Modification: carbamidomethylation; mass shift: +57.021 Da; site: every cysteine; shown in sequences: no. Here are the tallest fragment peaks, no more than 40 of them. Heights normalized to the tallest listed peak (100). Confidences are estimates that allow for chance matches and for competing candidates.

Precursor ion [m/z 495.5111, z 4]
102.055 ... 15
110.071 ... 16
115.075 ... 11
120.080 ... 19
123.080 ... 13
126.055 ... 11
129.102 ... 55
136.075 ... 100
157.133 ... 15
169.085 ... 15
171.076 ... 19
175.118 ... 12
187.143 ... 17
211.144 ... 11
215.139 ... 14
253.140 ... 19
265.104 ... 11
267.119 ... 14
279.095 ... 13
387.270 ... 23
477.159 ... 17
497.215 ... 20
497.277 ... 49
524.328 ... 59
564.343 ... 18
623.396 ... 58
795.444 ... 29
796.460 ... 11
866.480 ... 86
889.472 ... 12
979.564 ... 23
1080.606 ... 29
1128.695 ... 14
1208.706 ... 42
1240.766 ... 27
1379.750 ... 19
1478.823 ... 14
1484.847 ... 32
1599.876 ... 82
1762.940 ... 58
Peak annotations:
175.118	y1 +R
387.270	y3 +IV
524.328	y4 +H
623.396	y5 +V
795.444	y7 +GD
866.480	y8 +A
979.564	y9 +L
1080.606	y10 +T
1208.706	y11 +K
1484.847	y13 +YL
1599.876	y14 +D
1762.940	y15 +Y
477.159	b4-H2O
102.055	a1
187.143	internal-TL-CO
215.139	internal-TL
279.095	internal-YD
110.071	imm H
136.075	imm Y
ID: ESYDYLKTLAGDVHIVR, probability 99%
PTMs: none; Chemical formula: C89H139N23O28; Theoretical neutral mass: 1978.0160 Da; Matched intensity: 65%; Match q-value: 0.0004; Neutral mass: 1978.015 Da; Order not shown by the fragments: E1-S2, Y5-L6, G11-D12, I15-V16

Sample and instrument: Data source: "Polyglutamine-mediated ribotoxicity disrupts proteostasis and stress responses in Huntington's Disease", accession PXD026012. Species in the dataset: Homo sapiens and Mus musculus. Recorded for this sample: method: HCD, Orbitrap MS/MS peak list (MaxQuant). Enzymatic digestion was performed using trypsin. Note that fragments of known charge are reported as if singly charged.